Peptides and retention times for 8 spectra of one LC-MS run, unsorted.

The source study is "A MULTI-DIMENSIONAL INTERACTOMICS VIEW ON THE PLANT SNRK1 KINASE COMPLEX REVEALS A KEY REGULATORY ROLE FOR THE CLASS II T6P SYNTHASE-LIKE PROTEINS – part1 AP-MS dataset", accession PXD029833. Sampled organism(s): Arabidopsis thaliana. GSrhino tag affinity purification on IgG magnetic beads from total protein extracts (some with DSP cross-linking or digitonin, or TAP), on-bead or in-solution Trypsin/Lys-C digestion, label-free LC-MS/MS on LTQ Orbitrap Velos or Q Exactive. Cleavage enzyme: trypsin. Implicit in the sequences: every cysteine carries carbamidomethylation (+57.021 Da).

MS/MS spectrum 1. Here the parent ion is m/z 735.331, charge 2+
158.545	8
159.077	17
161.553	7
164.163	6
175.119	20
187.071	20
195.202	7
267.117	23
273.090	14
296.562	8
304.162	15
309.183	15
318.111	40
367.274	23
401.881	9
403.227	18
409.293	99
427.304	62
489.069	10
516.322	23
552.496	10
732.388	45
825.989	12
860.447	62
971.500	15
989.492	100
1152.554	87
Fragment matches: y1 +R at 175.119 | y2 +E at 304.162 | y3 +V at 403.227 | y6 +SEL at 732.388 | y7 +Q at 860.447 | y8 +E at 989.492 | y9 +Y at 1152.554 | b2 +DA at 187.071 | b3 +M at 318.111 | a2 at 159.077
Candidate peptides: {"DAMYEQSELVER": "99%"}
RT: 34.3 min

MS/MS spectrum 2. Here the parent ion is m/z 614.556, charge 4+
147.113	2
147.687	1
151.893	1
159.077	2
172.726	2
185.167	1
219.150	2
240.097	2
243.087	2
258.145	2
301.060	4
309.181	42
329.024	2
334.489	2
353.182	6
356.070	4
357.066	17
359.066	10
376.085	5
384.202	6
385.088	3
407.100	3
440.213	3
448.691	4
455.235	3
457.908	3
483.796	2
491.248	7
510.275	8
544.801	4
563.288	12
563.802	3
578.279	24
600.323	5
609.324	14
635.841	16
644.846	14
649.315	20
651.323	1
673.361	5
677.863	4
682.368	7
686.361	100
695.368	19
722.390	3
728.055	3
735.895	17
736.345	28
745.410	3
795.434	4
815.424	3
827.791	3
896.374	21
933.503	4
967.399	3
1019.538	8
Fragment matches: y1 +K at 147.113 | y4 +SQE at 491.248 | y5 +S at 578.279 | y6 +A at 649.315 | y7 +S at 736.345 | y8 +C at 896.374 | y8^2 at 448.691 | y9 +A at 967.399 | b3 +FVH at 384.202 | b4 +A at 455.235 | b6 +QV at 682.368 | b9 +IHS at 1019.538 | b9^2 at 510.275 | b11^2 +PT at 609.324 | b12^2 +A at 644.846 | b13^2 +T at 695.368 | y2-18 at 258.145 | b11-18^2 at 600.323 | b12-18^2 at 635.841 | b13-18^2 at 686.361 | b14-18^2 at 735.895 | a2 at 219.150 | int(SA) at 159.077
Candidate peptides: {"FVHAQVIHSPTATVACSASSQEK": "99%"}
RT: 32.9 min

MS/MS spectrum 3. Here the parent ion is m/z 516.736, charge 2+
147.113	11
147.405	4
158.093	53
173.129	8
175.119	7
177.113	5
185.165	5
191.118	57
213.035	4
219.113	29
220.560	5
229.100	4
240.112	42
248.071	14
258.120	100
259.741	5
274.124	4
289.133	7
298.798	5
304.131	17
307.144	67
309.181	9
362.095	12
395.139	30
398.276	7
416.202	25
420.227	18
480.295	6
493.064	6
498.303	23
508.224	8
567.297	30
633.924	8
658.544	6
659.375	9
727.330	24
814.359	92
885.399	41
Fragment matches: y1 +K at 147.113 | y2 +C at 307.144 | y3 +I at 420.227 | y4 +F at 567.297 | y5 +C at 727.330 | y6 +S at 814.359 | y7 +A at 885.399 | b2 +FA at 219.113 | y2-18 at 289.133 | a2 at 191.118 | precursor-17^2 at 508.224 | int(SC) at 248.071 | int(IC) at 274.124 | int(SCF) at 395.139
Candidate peptides: {"FASCFICK": "99%"}
RT: 34.1 min

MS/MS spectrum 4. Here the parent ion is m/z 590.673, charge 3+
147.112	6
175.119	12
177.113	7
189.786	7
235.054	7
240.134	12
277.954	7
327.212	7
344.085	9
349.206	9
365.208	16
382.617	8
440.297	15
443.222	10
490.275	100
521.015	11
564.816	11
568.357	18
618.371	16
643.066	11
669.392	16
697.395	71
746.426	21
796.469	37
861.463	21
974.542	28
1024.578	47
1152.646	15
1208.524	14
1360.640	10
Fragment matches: y1 +R at 175.119 | y4 +PAF at 490.275 | y5 +K at 618.371 | y6 +Q at 746.426 | y7 +D at 861.463 | y8 +L at 974.542 | b3 +RAV at 327.212 | b4 +L at 440.297 | b5 +Q at 568.357 | b6 +E at 697.395 | b6^2 at 349.206 | b7 +V at 796.469 | b9 +LD at 1024.578 | b10 +Q at 1152.646 | y6-17^2 at 365.208
Candidate peptides: {"RAVLQEVLDQKPAFR": "99%"}
RT: 41.4 min

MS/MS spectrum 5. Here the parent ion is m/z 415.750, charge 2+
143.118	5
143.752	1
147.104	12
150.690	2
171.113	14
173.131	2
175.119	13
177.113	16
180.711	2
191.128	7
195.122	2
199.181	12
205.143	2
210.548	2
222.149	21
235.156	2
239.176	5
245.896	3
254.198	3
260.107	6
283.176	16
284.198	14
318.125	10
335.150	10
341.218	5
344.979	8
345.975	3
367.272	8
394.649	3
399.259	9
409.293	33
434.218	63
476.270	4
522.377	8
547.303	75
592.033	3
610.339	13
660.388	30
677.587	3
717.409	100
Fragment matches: y1 +R at 175.119 | y2 +C at 335.150 | y3 +V at 434.218 | y4 +I at 547.303 | y5 +L at 660.388 | y6 +G at 717.409 | b2 +LG at 171.113 | b3 +L at 284.198 | y2-17 at 318.125 | a2 at 143.118 | int(VC) at 260.107
Candidate peptides: {"LGLIVCR": "99%"}
RT: 34.3 min

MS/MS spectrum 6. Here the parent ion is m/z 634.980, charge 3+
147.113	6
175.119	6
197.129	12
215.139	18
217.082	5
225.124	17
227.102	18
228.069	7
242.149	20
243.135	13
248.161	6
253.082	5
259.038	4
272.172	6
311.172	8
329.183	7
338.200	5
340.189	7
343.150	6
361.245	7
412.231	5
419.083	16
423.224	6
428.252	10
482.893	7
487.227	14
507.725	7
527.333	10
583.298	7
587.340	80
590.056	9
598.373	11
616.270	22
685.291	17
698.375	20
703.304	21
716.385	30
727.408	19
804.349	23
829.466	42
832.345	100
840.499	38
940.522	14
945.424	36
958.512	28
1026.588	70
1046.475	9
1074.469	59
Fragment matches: y1 +K at 147.113 | y2 +T at 248.161 | y3 +L at 361.245 | y5 +PE at 587.340 | y6 +E at 716.385 | y7 +L at 829.466 | y8 +E at 958.512 | b4 at 487.227 | b5 +E at 616.270 | b6 +S at 703.304 | b7 +E at 832.345 | b8 +L at 945.424 | b9 +E at 1074.469 | y6-18 at 698.375 | b6-18 at 685.291 | b6-18^2 at 343.150 | a7 at 804.349 | a9 at 1046.475 | int(LT-18) at 197.129 | int(LT) at 215.139 | int(ES) at 217.082 | int(EL-18) at 225.124 | int(EP) at 227.102 | int(EL) at 243.135 | int(LEP) at 340.189
Candidate peptides: {"RSQDESELELEPELTK": "99%"}
Further peaks fit a co-eluting peptide: IQSVIEAGVVPR/2 at m/z 634.37, with y1 at 175.119 | b2 at 242.149 | y2 at 272.172 | b3 at 329.183 | b4 at 428.252 | y5 at 527.333 | y6 at 598.373 | y7 at 727.408 | y8 at 840.499
RT: 37.3 min

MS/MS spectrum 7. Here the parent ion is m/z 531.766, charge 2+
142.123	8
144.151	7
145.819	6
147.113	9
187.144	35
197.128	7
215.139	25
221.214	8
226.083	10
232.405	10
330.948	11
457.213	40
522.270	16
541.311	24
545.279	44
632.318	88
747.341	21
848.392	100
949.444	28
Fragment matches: y4 at 545.279 | y5 +S at 632.318 | y6 +D at 747.341 | y7 +T at 848.392 | y8 +T at 949.444 | b2 +LT at 215.139 | b2-18 at 197.128 | a2 at 187.144
Candidate peptides: {"LTTDSPLCR": "99%"}
RT: 26.0 min

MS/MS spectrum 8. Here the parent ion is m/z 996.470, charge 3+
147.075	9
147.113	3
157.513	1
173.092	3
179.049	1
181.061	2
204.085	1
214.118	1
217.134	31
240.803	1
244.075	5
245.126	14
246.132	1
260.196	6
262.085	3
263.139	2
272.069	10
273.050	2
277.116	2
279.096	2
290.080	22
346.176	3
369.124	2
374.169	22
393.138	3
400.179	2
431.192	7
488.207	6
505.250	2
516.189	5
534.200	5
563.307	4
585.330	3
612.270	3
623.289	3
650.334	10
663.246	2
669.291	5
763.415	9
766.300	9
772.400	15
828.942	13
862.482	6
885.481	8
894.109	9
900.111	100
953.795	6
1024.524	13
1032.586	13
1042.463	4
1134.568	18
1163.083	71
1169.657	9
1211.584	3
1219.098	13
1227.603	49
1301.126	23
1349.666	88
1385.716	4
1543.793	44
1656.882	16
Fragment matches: y1 +K at 147.113 | y2 +L at 260.196 | y5 +SSE at 563.307 | y6 +S at 650.334 | y7 +I at 763.415 | y8 +V at 862.482 | y10 +GL at 1032.586 | y11 +H at 1169.657 | y11^2 at 585.330 | y13 +SE at 1385.716 | y15 +GT at 1543.793 | y15^2 at 772.400 | y16 +I at 1656.882 | y16^2 at 828.942 | y17^2 +L at 885.481 | y19^2 +DY at 1024.524 | y21^2 +GY at 1134.568 | y22^2 +G at 1163.083 | y23^2 +E at 1227.603 | y24^2 +F at 1301.126 | y25^2 +P at 1349.666 | y25^3 at 900.111 | b2 +EC at 290.080 | b4 +PF at 534.200 | b5 +E at 663.246 | y23-17^2 at 1219.098 | b2-18 at 272.069 | b3-18 at 369.124 | b4-18 at 516.189 | a2 at 262.085 | int(PF-28) at 217.134 | int(PF) at 245.126 | int(FE) at 277.116 | int(YD) at 279.096 | int(PFE) at 374.169 | int(GGYD) at 393.138 | int(PFEG) at 431.192
Candidate peptides: {"ECPFEGGYDYLIGTSEHGLVISSSELK": "99%"}
RT: 49.1 min